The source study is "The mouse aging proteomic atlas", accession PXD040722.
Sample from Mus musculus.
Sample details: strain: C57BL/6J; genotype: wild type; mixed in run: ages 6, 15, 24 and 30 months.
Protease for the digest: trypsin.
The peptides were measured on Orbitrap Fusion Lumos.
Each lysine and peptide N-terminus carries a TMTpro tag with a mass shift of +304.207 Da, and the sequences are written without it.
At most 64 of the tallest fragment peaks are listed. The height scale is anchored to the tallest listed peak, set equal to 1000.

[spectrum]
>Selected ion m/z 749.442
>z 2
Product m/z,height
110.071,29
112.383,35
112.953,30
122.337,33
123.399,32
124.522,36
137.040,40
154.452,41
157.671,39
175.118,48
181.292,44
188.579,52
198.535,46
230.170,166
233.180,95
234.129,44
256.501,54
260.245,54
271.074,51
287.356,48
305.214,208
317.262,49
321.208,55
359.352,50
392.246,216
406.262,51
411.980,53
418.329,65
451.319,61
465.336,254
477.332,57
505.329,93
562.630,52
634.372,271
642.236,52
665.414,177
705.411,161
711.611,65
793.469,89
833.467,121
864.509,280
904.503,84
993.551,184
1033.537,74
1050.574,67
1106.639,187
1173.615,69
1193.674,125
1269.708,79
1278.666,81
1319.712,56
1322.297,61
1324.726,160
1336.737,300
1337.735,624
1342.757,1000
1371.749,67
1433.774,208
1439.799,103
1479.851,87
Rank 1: SLEAQAE(me)K
How sure: 90%
Modifications: methylation on E7 | Molecular formula: C53[13C]14H114N12[15N]4O21 | Theoretical neutral mass: 1496.8696 Da | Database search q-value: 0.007 | Order taken from the database: none
Identified fragments: 864.509: y5 | 634.372: b3 | 392.246: b1 | 305.214: cleaved tag | 1106.639: y7 | 993.551: y6 | 665.414: y3 | 705.411: b4 | 833.467: b5 | 505.329: b2 | 793.469: y4 | 904.503: b6 | 451.319: y1 | 477.332: a2